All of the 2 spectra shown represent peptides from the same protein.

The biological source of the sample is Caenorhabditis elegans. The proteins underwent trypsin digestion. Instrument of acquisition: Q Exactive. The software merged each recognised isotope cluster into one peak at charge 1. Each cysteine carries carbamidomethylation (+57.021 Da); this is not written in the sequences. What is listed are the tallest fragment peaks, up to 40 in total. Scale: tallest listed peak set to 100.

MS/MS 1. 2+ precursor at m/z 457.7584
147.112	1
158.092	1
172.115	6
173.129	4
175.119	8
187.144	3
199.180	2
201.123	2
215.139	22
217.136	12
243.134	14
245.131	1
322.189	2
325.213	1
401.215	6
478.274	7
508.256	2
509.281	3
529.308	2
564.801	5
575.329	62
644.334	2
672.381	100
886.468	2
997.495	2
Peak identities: 175.12 [y1+] | 322.19 [y2+] | 478.27 [y4+] | 575.33 [y5+] | 672.38 [y6+] | 401.22 [y7++] | 243.13 [b2+] | 158.09 [y1-NH3+] | 215.14 [a2+]
ID: IEPPGVFR (secure, 99%)

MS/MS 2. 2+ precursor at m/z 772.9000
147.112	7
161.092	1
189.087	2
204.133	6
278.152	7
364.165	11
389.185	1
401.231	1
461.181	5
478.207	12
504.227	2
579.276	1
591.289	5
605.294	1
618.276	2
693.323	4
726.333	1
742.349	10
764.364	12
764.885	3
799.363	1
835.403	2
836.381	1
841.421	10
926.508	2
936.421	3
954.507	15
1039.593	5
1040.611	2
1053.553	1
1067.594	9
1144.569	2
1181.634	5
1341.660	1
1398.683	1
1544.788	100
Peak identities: 147.11 [y1+] | 204.13 [y2+] | 364.17 [y3+] | 478.21 [y4+] | 591.29 [y5+] | 1144.57 [y10+] | 401.23 [b3+] | 742.35 [b6+] | 841.42 [b7+] | 954.51 [b8+] | 1067.59 [b9+] | 1181.63 [b10+] | 1341.66 [b11+] | 1398.68 [b12+] | 461.18 [y4-NH3+] | 926.51 [a8+] | 1039.59 [a9+] | 1544.79 [prec+]
ID: RIMPEDVIINCGK (secure, 99%)

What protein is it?
DNA topoisomerase 1 (top-1, O17966).

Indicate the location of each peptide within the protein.
IEPPGVFR (397-404), RIMPEDVIINCGK (418-430).

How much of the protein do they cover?
3% (21 of 806 residues).